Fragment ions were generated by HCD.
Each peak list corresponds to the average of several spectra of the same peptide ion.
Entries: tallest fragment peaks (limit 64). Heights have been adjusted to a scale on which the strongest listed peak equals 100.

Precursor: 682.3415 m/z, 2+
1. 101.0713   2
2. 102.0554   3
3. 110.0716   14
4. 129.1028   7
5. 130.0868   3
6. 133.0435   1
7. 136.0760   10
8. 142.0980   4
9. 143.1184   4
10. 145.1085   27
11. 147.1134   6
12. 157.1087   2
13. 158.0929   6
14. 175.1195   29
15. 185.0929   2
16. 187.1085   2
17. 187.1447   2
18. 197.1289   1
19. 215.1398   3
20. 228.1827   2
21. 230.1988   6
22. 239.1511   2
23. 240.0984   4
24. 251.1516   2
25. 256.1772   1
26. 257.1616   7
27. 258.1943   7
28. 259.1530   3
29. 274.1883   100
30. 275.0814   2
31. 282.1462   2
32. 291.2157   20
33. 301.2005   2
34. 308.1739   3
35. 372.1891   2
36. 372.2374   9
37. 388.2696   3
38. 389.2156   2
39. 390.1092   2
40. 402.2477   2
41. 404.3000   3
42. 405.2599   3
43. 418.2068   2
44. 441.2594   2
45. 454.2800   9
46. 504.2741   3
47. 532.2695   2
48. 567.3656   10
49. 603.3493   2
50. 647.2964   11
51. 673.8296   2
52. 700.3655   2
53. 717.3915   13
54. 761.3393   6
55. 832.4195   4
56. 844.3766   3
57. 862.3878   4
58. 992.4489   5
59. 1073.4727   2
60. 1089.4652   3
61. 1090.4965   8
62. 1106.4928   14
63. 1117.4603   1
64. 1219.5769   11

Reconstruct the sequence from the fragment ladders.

The precursor sits at m/z 682.3415 with charge 2+, so the neutral mass is 1362.668 Da.

y ladder as read from the C-terminus, with water plus a proton (19.018) as the base:
y1 175.1195: +156.1017 = R
y2 274.1883: +99.0688 = V
y3 389.2156: +115.0273 = D
y5 603.3493: +214.1337 = possibly L/I + T
y6 717.3915: +114.0422 = N
y7 832.4195: +115.0280 = D
y? 992.4489: +160.0294 = possibly C + G
y? 1106.4928: +114.0439 = N
Mass difference, last y ion to MH+: 257.18 = L/I with the terminal +144.10

The b series goes from the N-terminus, and its starting value is a proton (1.007):
b1 258.1943: +257.1870 = L/I with the terminal +144.10
b2 372.2374: +114.0431 = N
b? 532.2695: +160.0321 = possibly C + G
b? 647.2964: +115.0269 = D
b? 761.3393: +114.0429 = N
b? 862.3878: +101.0485 = T
b? 1090.4965: +228.1087 = possibly D + L/I, or E + V, or M + P
Last b ion to whole peptide (MH+, less water): 255.17 = possibly R + V

From b 862.3878, y 389.2156 and the neutral mass: 113.08 = L/I

These steps get as far as (itraq4)-LN[160.0321 Da]DNTLDVR, leaving the gaps open. L is written for L/I.

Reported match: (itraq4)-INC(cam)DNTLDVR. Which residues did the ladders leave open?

160.0321 Da is C(cam), whose residues add up to 160.031.
Whole peptide: calculated 1362.668 Da, measured 1362.668.

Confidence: 0.99
Peaks accounted for: y1 175.1195 | y2 274.1883 | y3 389.2156 | y5 603.3493 | y6 717.3915 | y7 832.4195 | y8 992.4489 | y9 1106.4928 | b1 258.1943 | b2 372.2374 | b3 532.2695 | b4 647.2964 | b5 761.3393 | b6 862.3878 | b8 1090.4965 | y1-18 157.1087 | y1-17 158.0929 | y2-18 256.1772 | y2-17 257.1616 | y3-17 372.1891 | y6-17 700.3655 | y9-17 1089.4652 | b6-18 844.3766 | b8-17 1073.4727 | a1 230.1988 | a3 504.2741 | precursor-17^2 673.8296 | int(TL-28) 187.1447 | int(TL-18) 197.1289 | int(TL) 215.1398 | int(NC(cam)) 275.0814 | int(NC(cam)D) 390.1092 | imm(C(cam)) 133.0435 | intact tag 145.1085